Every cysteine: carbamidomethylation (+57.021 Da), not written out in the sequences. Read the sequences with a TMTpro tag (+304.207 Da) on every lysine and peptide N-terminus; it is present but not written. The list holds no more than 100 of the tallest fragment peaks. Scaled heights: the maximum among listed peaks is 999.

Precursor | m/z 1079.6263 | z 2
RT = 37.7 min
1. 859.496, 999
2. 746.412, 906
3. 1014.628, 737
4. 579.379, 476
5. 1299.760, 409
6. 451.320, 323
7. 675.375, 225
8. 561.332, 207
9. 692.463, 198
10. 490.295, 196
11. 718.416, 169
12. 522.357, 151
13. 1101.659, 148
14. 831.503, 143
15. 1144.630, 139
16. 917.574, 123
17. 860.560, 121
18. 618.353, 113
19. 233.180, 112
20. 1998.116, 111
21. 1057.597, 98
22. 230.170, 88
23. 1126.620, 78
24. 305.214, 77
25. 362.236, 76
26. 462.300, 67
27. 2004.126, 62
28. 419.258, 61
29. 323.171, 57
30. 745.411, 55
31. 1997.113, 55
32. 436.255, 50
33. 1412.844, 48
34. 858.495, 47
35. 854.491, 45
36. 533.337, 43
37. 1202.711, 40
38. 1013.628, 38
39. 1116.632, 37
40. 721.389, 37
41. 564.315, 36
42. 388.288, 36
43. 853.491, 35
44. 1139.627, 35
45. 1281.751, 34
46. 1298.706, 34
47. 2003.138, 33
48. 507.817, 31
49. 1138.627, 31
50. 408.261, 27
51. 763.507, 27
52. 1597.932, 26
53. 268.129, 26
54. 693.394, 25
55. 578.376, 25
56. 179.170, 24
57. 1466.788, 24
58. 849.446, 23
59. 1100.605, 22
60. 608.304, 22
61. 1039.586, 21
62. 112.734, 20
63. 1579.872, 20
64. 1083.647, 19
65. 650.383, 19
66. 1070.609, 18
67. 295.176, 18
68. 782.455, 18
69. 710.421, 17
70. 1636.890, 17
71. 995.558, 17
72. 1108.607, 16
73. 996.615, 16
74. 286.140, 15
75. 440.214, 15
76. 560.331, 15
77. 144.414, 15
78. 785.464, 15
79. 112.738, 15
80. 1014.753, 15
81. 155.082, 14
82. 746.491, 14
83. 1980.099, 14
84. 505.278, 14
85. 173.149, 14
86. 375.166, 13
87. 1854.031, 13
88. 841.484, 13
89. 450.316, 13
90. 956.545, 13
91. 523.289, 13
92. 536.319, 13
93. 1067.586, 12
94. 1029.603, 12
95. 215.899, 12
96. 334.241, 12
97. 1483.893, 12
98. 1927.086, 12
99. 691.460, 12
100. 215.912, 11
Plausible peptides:
* GGAAGGALPTSPGPALGAK 99%
Mods: only the fixed ones | Formula: C83[13C]14H162N22[15N]4O28 | Calculated mass: 2157.2403 Da | Precursor error: -1.0 ppm | Backbone bonds with an ion: 18 of 18 | Source protein: Inactive phospholipase C-like protein 2 (PLCL2, Q9UPR0) | Species: Homo sapiens | Order not shown by the fragments: none
Peaks accounted for:
451.320 → y1
522.357 → y2
579.379 → y3
692.463 → y4
763.507 → y5
860.560 → y6
917.574 → y7
1014.628 → y8
1101.659 → y9
1202.711 → y10
1299.760 → y11
650.383 → y11++
1412.844 → y12
1483.893 → y13
1597.932 → y15
362.236 → b1
419.258 → b2
490.295 → b3
561.332 → b4
618.353 → b5
675.375 → b6
746.412 → b7
859.496 → b8
956.545 → b9
1057.597 → b10
1144.630 → b11
1298.706 → b13
1466.788 → b15
1579.872 → b16
1636.890 → b17
1083.647 → y9-H2O
1281.751 → y11-H2O
841.484 → b8-H2O
1039.586 → b10-H2O
1126.620 → b11-H2O
334.241 → a1
462.300 → a3
533.337 → a4
718.416 → a7
831.503 → a8
1029.603 → a10
1116.632 → a11
155.082 → internal PG
268.129 → internal PTS-H2O
286.140 → internal PTS
323.171 → internal PGPA
436.255 → internal PGPAL
440.214 → internal PTSPG
305.214 → cleaved tag

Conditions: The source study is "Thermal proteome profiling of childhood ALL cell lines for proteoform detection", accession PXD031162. The origin of the sample is Homo sapiens. Conditions of this sample: material: cells; health: childhood B cell precursor acute lymphoblastic leukemia; extract: soluble protein after heat treatment; fraction: 56. Cleavage enzyme: trypsin. Note that the data were acquired on Q Exactive HF with HCD fragmentation.